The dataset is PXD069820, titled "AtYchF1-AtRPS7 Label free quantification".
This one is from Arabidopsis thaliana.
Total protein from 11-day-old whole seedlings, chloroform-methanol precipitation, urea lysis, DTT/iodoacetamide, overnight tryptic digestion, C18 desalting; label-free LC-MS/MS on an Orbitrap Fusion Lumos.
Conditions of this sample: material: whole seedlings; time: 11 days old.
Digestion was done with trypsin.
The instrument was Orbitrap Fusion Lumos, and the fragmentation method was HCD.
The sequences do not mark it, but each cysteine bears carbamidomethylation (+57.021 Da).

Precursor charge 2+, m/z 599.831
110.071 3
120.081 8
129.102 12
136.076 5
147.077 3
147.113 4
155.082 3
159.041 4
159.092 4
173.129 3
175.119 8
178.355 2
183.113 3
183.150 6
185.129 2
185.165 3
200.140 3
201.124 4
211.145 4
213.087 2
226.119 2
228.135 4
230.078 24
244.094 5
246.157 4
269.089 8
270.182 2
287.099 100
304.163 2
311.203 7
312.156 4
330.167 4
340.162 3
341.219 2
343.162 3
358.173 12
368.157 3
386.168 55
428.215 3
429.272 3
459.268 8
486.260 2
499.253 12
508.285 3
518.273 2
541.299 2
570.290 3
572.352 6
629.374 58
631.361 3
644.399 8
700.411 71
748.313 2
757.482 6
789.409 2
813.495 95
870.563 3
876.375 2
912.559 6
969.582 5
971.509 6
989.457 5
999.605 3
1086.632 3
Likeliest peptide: [+43.0058]-DAGVIAGLNVAR, probability 85%
Chemical formula: C50H87N17O17 | Calculated monoisotopic mass: 1197.6466 Da | Bond coverage: 10 of 11 | Order not shown by the fragments: N9-V10
Identified fragments: 159.041 b1 | 175.119 y1 | 185.129 internal-IA | 200.140 internal-LN-CO | 228.135 internal-LN | 230.078 b2 | 246.157 y2 | 269.089 b3-H2O | 270.182 internal-GVI | 287.099 b3 | 341.219 internal-AGVI | 358.173 a4 | 368.157 b4-H2O | 386.168 b4 | 459.268 y4 | 499.253 b5 | 570.290 b6 | 572.352 y5 | 629.374 y6 | 700.411 y7 | 813.495 y8 | 912.559 y9 | 969.582 y10